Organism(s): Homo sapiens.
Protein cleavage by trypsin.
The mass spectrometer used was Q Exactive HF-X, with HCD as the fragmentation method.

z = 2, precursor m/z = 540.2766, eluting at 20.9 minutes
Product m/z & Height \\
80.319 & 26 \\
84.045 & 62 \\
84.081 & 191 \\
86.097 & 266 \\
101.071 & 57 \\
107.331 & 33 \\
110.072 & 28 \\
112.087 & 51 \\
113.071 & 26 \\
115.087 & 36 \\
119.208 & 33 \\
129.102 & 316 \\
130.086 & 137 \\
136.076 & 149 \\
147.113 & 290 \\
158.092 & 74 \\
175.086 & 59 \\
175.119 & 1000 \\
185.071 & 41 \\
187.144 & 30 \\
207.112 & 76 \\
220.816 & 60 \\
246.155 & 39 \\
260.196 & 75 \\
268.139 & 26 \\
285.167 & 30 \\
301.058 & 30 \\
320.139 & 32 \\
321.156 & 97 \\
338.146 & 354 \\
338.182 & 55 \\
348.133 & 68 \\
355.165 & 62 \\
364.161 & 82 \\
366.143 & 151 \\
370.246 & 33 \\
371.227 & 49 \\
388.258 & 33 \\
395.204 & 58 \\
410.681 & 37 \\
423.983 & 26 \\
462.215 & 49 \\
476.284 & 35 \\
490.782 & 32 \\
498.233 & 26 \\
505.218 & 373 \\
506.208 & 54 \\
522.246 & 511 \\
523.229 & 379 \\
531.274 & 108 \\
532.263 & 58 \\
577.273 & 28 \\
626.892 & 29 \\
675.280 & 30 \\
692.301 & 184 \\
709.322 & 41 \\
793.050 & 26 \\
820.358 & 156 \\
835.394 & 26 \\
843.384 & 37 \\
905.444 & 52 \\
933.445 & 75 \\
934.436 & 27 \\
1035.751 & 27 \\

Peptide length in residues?
8 residues.

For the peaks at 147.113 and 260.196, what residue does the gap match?
Between the peaks lies a gap of 113.083, matching leucine or isoleucine (L/I), for which the residue mass is 113.084.

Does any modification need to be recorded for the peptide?
No modification to report.

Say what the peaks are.
y1 = 147.113 | y2 = 260.196 | y3 = 388.258 | b2 = 285.167 | b4 = 577.273 | b5 = 692.301 | b6 = 820.358 | b6++ = 410.681 | b7 = 933.445 | y1-H2O = 129.102 | y1-NH3 = 130.086 | y3-H2O = 370.246 | y3-NH3 = 371.227 | b2-NH3 = 268.139 | b5-NH3 = 675.280 | a1 = 101.071 | a7 = 905.444 | p-H2O++ = 531.274 | imm E-H2O = 84.045 | imm K-NH3 = 84.081 | imm L/I = 86.097 | imm R-NH3 = 112.087 | imm Y = 136.076

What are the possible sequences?
QRYEDQLK
Assignment confidence: 99%
Could also be: none close

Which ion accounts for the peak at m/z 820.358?
Identity of m/z 820.358: b6 - the first 6 residues (QRYEDQ), charge 1+.

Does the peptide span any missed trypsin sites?
1 (after R2).

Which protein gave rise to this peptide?
ATPase family AAA domain-containing protein 3A (ATAD3A, Q9NVI7), residues 139 to 146; the same sequence is also encoded elsewhere (other genes: 1).